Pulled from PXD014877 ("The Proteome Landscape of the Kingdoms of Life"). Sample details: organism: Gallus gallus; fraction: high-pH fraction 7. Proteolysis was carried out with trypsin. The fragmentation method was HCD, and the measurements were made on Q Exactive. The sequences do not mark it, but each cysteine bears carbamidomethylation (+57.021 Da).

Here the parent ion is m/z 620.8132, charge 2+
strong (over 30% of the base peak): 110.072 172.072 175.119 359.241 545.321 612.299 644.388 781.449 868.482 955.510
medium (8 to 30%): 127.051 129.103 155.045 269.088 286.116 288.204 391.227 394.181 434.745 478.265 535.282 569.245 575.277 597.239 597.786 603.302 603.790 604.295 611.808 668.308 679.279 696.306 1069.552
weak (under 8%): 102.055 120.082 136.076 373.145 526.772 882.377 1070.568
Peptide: GNNSSHVWALR
ID confidence: very strong, 99%
Elemental formula: C53H81N19O16 | Mass error: +0.8 ppm | Explained intensity: 84% | Bond coverage: 9 of 10 | Protein match: Adducin 2 (ADD2, A0A8V0ZA30) | Organism: Gallus gallus | Neutral mass: 1239.612 Da | Residues whose order the peaks leave open: G1-N2
Explained peaks:
110.072: Imm-H
155.045: b(2)-NH3
172.072: b(2)
175.119: y(1)
269.088: b(3)-NH3
286.116: b(3)
288.204: y(2)
359.241: y(3)
373.145: b(4)
391.227: y(6)++
434.745: y(7)++
478.265: y(8)++
526.772: y(9)-NH3++
535.282: y(9)++
545.321: y(4)
569.245: a(6)
597.239: b(6)
611.808: p-H2O++
612.299: p-NH3++
644.388: y(5)
668.308: a(7)
679.279: b(7)-NH3
696.306: b(7)
781.449: y(6)
868.482: y(7)
955.510: y(8)
1069.552: y(9)